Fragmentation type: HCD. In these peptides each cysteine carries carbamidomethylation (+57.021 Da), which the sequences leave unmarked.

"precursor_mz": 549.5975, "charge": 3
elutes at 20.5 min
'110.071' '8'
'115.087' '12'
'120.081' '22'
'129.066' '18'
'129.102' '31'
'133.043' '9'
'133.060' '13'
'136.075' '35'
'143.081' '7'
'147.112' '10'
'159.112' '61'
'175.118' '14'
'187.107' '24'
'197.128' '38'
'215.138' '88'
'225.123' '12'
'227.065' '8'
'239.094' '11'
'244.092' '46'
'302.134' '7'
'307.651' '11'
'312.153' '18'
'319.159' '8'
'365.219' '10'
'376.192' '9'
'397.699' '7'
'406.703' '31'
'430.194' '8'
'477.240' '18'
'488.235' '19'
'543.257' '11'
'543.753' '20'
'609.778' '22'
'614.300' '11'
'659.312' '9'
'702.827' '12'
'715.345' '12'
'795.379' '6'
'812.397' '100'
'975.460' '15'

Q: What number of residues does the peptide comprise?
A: 14 residues.

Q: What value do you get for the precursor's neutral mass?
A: Neutral mass: 1645.771 Da; formula: (m/z − 1.00728) × 3.

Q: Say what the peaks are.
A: 175.118 -> y1 | 376.192 -> y3 | 477.240 -> y4 | 614.300 -> y5 | 307.651 -> y5++ | 715.345 -> y6 | 812.397 -> y7 | 406.703 -> y7++ | 975.460 -> y8 | 488.235 -> y8++ | 609.778 -> y10++ | 659.312 -> y11++ | 702.827 -> y12++ | 795.379 -> y7-NH3 | 397.699 -> y7-H2O++ | 543.257 -> y9-H2O++ | 543.753 -> y9-NH3++ | 225.123 -> b2-H2O | 312.153 -> b3-H2O | 215.138 -> a2 | 159.112 -> SV-CO internal | 187.107 -> SV internal | 244.092 -> DQ internal | 302.134 -> SVD internal | 430.194 -> SVDQ internal | 110.071 -> H immonium | 136.075 -> Y immonium

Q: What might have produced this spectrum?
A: EISVDQYPTHTSNR [99%]

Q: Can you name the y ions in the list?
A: y1, y3, y4, y5, y6, y7, y8, y10, y11 and y12.

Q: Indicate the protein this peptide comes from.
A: Chondroitin sulfate proteoglycan 4 (CSPG4, Q6UVK1), residues 297 to 310.

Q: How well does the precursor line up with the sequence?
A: Compared with the calculated m/z (549.5971), the error amounts to +0.6 ppm.

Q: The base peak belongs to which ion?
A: The m/z 812.397 peak is y7, meaning the last 7 residues (PTHTSNR), charge 1+.